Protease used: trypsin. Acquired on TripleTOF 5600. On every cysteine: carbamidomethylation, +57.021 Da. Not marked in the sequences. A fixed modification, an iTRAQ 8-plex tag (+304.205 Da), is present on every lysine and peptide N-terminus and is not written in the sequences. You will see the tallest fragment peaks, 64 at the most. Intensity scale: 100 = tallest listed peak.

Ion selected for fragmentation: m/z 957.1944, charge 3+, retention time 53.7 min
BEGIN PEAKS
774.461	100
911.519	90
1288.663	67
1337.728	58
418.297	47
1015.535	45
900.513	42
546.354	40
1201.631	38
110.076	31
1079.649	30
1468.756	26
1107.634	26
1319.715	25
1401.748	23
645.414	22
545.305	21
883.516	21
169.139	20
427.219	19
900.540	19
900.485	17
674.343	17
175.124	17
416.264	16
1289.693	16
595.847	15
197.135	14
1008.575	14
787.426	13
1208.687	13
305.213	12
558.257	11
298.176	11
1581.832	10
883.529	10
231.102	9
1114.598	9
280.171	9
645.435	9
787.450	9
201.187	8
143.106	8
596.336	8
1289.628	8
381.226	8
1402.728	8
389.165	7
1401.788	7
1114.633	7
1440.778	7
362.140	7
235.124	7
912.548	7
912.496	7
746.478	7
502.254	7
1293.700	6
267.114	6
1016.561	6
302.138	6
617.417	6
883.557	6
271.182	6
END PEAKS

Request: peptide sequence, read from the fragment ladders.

The neutral mass is 2868.561 Da for the 3+ precursor at m/z 957.1944.

The y ladder begins at 19.018 (water plus a proton) and is read from the C-terminus:
y? 416.264: +397.246 = an unresolved gap
y? 545.305: +129.041 = E
y? 674.343: +129.038 = E
y? 787.426: +113.083 = L/I
y? 900.513: +113.087 = L/I
y? 1015.535: +115.022 = D
y? 1114.598: +99.063 = V
y? 1201.631: +87.033 = S
y? 1288.663: +87.032 = S
y? 1401.748: +113.085 = L/I
Going from the last y ion to the whole peptide (MH+): 1467.82 = an unresolved gap

Start at 1.007 (a proton) and follow the b series from the N-terminus:
b1 418.297: +417.290 = L/I with the terminal +304.21
b2 546.354: +128.057 = Q
b3 645.414: +99.060 = V
b4 774.461: +129.047 = E
b5 911.519: +137.058 = H
b6 1008.575: +97.056 = P
b7 1107.634: +99.059 = V
b8 1208.687: +101.053 = T
b9 1337.728: +129.041 = E
b10 1468.756: +131.028 = M
b11 1581.832: +113.076 = L/I

That gives LQVEHPVTEMLSSVDLLEE<gap 397.246>; these steps do not settle the rest. L = Leu or Ile.

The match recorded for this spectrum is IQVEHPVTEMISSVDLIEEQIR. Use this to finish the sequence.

Gap 397.246 -> QIR (397.244)
The peptide's calculated mass is 2868.521 Da.

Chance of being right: 99%
Fragment ions: y3 (416.264); y4 (545.305); y5 (674.343); y6 (787.426); y7 (900.513); y8 (1015.535); y9 (1114.598); y10 (1201.631); y11 (1288.663); y12 (1401.748); b1 (418.297); b2 (546.354); b3 (645.414); b4 (774.461); b5 (911.519); b6 (1008.575); b7 (1107.634); b8 (1208.687); b9 (1337.728); b10 (1468.756); b11 (1581.832); b8-H2O²⁺ (595.847); b8-NH3²⁺ (596.336); b9-H2O (1319.715); a3 (617.417); a5 (883.529); a7 (1079.649); a10 (1440.778); internal-PVT (298.176); internal-SSVD (389.165); internal-PVTE (427.219); internal-PVTEM (558.257); cleaved tag (305.213)